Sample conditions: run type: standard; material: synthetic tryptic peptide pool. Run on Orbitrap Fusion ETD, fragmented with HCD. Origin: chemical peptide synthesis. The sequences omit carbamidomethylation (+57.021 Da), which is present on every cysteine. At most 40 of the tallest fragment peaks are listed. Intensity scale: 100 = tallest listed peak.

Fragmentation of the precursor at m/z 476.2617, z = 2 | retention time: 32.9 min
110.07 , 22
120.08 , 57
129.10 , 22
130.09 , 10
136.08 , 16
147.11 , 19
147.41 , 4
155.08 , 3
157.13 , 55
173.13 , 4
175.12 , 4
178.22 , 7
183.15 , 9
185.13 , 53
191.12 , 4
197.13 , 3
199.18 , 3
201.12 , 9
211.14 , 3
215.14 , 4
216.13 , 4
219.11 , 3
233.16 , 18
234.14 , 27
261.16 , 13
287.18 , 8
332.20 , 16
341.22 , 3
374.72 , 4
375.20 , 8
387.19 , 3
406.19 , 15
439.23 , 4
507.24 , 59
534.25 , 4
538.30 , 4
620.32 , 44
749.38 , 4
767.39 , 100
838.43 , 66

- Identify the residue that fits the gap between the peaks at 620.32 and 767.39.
  The residue mass of phenylalanine (F) is 147.07, which matches the gap of 147.07.

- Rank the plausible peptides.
  LAFLTGDSK
Confidence: 0.99

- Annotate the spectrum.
  y7 at 767.39; y8 at 838.43; y5 at 507.24; imm F at 120.08; a2 at 157.13; b2 at 185.13; y6 at 620.32; y2 at 234.14; y1-18 at 129.10; y1 at 147.11; FL-28 internal at 233.16; b3 at 332.20; y4 at 406.19; FL internal at 261.16; y1-17 at 130.09; y7-18(2+) at 375.20; AF-28 internal at 191.12; y2-18 at 216.13; y7-18 at 749.38; LT internal at 215.14; LT-18 internal at 197.13; AF internal at 219.11; LTGD internal at 387.19

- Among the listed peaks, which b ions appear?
  b2 and b3.

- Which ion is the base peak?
  That peak, m/z 767.39, is y7: the last 7 residues (FLTGDSK), charge 1+.

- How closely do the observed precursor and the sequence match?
  The calculated m/z is 476.2609, so the error is +1.6 ppm.

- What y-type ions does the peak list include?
  y1, y2, y4, y5, y6, y7 and y8.